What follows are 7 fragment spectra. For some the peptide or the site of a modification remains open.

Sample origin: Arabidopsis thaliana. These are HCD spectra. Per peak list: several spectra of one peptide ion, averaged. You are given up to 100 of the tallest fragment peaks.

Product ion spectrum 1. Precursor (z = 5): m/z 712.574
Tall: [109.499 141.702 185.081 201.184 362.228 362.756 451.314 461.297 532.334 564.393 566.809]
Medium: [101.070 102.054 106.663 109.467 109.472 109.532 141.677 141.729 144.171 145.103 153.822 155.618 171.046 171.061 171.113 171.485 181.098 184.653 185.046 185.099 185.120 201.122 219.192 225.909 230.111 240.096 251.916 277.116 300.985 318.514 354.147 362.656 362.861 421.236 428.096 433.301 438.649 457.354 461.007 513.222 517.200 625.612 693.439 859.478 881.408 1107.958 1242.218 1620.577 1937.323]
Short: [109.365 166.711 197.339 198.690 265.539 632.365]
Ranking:
#1 (+304.21)-GVAPTEFEEQVTQALFDLENTNQELK(+304.21) (probable)
Peak labels: [(101.070, "imm. Q"), (102.054, "imm. E"), (362.228, "b1"), (433.301, "a2"), (451.314, "y1"), (461.297, "b2"), (532.334, "b3"), (564.393, "y2"), (566.809, "y7-H2O²⁺"), (693.439, "y3"), (859.478, "b6")]

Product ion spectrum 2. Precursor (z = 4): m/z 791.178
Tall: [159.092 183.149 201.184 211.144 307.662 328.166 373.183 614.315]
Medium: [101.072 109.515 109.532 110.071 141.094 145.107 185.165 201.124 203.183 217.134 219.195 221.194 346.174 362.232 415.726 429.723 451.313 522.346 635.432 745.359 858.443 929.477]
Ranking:
#1 (+304.21)-GHDMLAPFTAGWQSADLDPLVIAK(+304.21) (probable)
Peak labels: [(101.072, "imm. Q"), (110.071, "imm. H"), (159.092, "imm. W"), (183.149, "int PL-CO"), (211.144, "int PL"), (307.662, "b3²⁺"), (328.166, "int PFT-H2O"), (346.174, "int PFT"), (362.232, "b1"), (373.183, "b4²⁺"), (429.723, "b5²⁺"), (451.313, "y1"), (522.346, "y2"), (614.315, "b3"), (635.432, "y3"), (745.359, "b4"), (858.443, "b5"), (929.477, "b6")]

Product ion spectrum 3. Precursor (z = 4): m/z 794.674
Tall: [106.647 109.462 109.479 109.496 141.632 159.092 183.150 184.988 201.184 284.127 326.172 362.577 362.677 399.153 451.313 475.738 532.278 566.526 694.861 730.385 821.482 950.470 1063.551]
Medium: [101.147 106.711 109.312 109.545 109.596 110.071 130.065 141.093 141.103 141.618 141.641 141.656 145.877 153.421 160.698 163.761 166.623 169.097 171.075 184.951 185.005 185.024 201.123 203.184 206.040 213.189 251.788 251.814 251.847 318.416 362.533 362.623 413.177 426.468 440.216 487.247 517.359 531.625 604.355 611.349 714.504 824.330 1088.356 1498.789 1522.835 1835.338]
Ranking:
#1 (+304.21)-RC(+57.02)EEAIPLDAWVPADDVLPLC(+57.02)K(+304.21) (probable)
Peak labels: [(159.092, "imm. W"), (284.127, "int PAD"), (326.172, "int PLD"), (399.153, "int PADD"), (440.216, "b4²⁺"), (451.313, "y1"), (475.738, "b5²⁺"), (532.278, "b6²⁺"), (611.349, "y2"), (694.861, "b9²⁺"), (730.385, "b10²⁺"), (821.482, "y4"), (950.470, "b5"), (1063.551, "b6")]

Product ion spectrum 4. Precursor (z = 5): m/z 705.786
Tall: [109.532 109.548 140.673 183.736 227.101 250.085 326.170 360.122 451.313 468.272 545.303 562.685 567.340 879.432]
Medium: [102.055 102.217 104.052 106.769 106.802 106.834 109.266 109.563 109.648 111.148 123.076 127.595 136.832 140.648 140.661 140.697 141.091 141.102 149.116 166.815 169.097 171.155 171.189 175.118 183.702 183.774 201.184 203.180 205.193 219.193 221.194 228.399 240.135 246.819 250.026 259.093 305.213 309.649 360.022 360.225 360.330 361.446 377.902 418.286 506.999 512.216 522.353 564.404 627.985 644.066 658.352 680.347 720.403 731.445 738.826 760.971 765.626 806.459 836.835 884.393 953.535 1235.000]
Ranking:
#1 (+304.21)-YPDAQVISLGIGDTTEPIPEVITSAMAK(+304.21) (uncertain)
Peak labels: [(102.055, "imm. E"), (104.052, "imm. M"), (305.213, "tag ion"), (451.313, "y1"), (468.272, "b1"), (522.353, "y2"), (680.347, "b3"), (879.432, "b5")]

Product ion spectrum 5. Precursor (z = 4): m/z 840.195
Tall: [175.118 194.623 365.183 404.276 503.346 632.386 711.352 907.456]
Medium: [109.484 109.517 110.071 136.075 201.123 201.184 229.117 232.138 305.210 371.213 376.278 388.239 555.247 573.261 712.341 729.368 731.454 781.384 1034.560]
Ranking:
#1 (+304.21)-VVEVSTDPSAPSRPVDELFSVIPEDGRR (probable)
Peak labels: [(175.118, "y1"), (194.623, "y3²⁺"), (201.123, "int VE-CO"), (229.117, "int VE"), (305.210, "tag ion"), (365.183, "y6²⁺"), (371.213, "y3-NH3"), (388.239, "y3"), (404.276, "b1"), (503.346, "b2"), (555.247, "int PEDGR"), (632.386, "b3"), (711.352, "y6-H2O"), (731.454, "b4"), (1034.560, "b7")]

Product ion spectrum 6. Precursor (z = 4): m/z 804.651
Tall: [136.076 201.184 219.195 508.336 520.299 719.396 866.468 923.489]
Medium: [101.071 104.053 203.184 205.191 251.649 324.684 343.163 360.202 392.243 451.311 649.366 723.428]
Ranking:
#1 (+304.21)-SQQAFGYSSEDVQMVIESMASQGK(+304.21) (probable)
Peak labels: [(101.071, "imm. Q"), (104.053, "imm. M"), (136.076, "imm. Y"), (343.163, "int DVQ"), (392.243, "b1"), (451.311, "y1"), (508.336, "y2"), (520.299, "b2"), (719.396, "b4"), (723.428, "y4"), (866.468, "b5"), (923.489, "b6")]

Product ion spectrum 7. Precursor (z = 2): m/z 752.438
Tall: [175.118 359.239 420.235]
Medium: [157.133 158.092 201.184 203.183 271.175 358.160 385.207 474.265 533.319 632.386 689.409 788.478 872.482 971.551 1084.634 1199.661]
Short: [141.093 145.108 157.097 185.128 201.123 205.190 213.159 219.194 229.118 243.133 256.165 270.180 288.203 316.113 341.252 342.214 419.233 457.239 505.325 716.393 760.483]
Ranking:
#1 (+304.21)-DLVGVLEDAIR (secure)
Peak labels: [(157.097, "int VG"), (157.133, "int AI-CO"), (158.092, "y1-NH3"), (175.118, "y1"), (185.128, "int AI"), (213.159, "int LV"), (243.133, "int LE"), (256.165, "int VGV"), (270.180, "int LVG"), (271.175, "y2-NH3"), (288.203, "y2"), (316.113, "int EDA"), (342.214, "y3-NH3"), (358.160, "int LED"), (359.239, "y3"), (420.235, "b1"), (457.239, "y4-NH3"), (474.265, "y4"), (505.325, "a2"), (533.319, "b2"), (632.386, "b3"), (689.409, "b4"), (716.393, "y6"), (760.483, "a5"), (788.478, "b5"), (872.482, "y8"), (971.551, "y9"), (1084.634, "y10")]